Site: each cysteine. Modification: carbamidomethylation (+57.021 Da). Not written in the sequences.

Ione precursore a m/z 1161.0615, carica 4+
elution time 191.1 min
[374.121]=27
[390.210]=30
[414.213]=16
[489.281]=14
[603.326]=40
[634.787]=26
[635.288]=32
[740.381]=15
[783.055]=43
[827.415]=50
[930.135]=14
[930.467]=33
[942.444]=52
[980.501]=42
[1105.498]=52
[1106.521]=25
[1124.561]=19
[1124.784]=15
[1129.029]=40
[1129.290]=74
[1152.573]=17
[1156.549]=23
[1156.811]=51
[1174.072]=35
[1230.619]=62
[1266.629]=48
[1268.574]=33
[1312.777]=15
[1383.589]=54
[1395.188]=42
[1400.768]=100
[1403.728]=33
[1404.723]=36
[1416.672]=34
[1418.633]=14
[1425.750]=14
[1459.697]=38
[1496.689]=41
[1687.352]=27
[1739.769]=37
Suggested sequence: KHEAFESDLAAHQDRVEQIAAIAQELNELDYYDSHNVNTR isolated at M+1
Conf.: 80%
Not ruled out: KHEAFESDLAAHQDRVEQIAAIAQ[Deamidated]ELNELDYYDSHNVNTR - 5%
From protein: Alpha-actinin-4 (ACTN4, O43707)
Position in protein: 455-494
Protein's organism: Homo sapiens
Observed mass: 4640.217 Da (M+1 peak)
Ions assigned, taking the likeliest candidate:
  390.21 y_3
  414.21 y_7(2+)
  489.28 y_4
  603.33 y_5
  634.79 y_10(2+)
  635.29 y_10(2+) iso1
  740.38 y_6
  783.06 b_21(3+)
  827.42 y_7
  930.14 b_25(3+)
  930.47 b_25(3+) iso1
  942.44 y_8
  1105.50 y_9
  1156.55 precursor-17(4+)
  1174.07 b_21(2+)
  1230.62 b_22(2+)
  1268.57 y_10
  1383.59 y_11
  1496.69 y_12
  1739.77 y_14

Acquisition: This sample is of Homo sapiens origin. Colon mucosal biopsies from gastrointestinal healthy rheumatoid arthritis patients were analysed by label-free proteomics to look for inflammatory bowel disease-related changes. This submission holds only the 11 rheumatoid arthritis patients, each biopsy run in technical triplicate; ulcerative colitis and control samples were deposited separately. Sample details: material: colon mucosa biopsy; clinical group: rheumatoid arthritis, gastrointestinal healthy; method: label-free LC-MS/MS, Q Exactive Plus, positive DDA. Digestion enzyme: trypsin. Fragmentation: HCD.